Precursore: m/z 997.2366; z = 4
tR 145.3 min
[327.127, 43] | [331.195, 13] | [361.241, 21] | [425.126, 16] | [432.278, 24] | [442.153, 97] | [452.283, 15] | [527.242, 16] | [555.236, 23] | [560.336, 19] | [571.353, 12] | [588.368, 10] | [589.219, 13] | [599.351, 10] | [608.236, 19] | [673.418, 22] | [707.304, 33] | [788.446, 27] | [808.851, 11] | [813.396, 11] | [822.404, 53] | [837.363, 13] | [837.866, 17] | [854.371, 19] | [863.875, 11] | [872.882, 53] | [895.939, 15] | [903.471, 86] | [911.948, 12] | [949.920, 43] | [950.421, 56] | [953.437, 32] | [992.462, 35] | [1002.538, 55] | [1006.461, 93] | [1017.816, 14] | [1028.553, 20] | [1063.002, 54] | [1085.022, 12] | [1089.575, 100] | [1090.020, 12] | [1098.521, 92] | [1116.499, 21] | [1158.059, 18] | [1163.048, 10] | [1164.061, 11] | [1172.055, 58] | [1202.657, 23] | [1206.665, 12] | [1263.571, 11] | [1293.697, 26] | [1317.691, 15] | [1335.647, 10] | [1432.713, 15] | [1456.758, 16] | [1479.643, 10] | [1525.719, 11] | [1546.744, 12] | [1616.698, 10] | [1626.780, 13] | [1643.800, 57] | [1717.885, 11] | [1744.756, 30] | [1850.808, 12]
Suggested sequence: SGPNDHVFVYFTDHGAPGILAFPNDDLSVDDLQATIK 0.99
Modifications: none; Calculated mass: 3984.9170 Da; Mass error: +0.1 ppm; Intensity explained: 82%; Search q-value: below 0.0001; Taxon: Sparus aurata; Observed mass: 3984.917 Da; Order not shown by the fragments: S1-H6, T12-D13, P17-G18, T35-K37
Assigned peaks:
m/z 327.127: int(PND)
m/z 361.241: y(3)
m/z 432.278: y(4)
m/z 442.153: int(PNDD)
m/z 452.283: int(PGILA)
m/z 555.236: int(PNDDL)
m/z 560.336: y(5)
m/z 599.351: int(PGILAF)
m/z 608.236: b(6)
m/z 673.418: y(6)
m/z 707.304: b(7)
m/z 788.446: y(7)
m/z 808.851: b(14)^2
m/z 813.396: y(15)-H2O^2
m/z 822.404: y(15)^2
m/z 837.363: b(15)^2
m/z 837.866: b(15)^2 iso1
m/z 854.371: b(8)
m/z 863.875: b(16)-H2O^2
m/z 872.882: b(16)^2
m/z 895.939: y(16)^2
m/z 903.471: y(8)
m/z 949.920: b(18)^2
m/z 950.421: b(18)^2 iso1
m/z 953.437: b(9)
m/z 1002.538: y(9)
m/z 1006.461: b(19)^2
m/z 1063.002: b(20)^2
m/z 1089.575: y(10)
m/z 1098.521: b(21)^2
m/z 1116.499: b(10)
m/z 1163.048: b(22)-H2O^2
m/z 1172.055: b(22)^2
m/z 1202.657: y(11)
m/z 1263.571: b(11)
m/z 1317.691: y(12)
m/z 1432.713: y(13)
m/z 1479.643: b(13)
m/z 1546.744: y(14)
m/z 1616.698: b(14)
m/z 1626.780: y(15)-NH3
m/z 1643.800: y(15)
m/z 1744.756: b(16)

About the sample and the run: The origin of the sample is Sparus aurata. Sample conditions: material: skin mucus; treatment: repeated net-handling. The proteins were cleaved with trypsin. Mass spectrometer used: Q Exactive.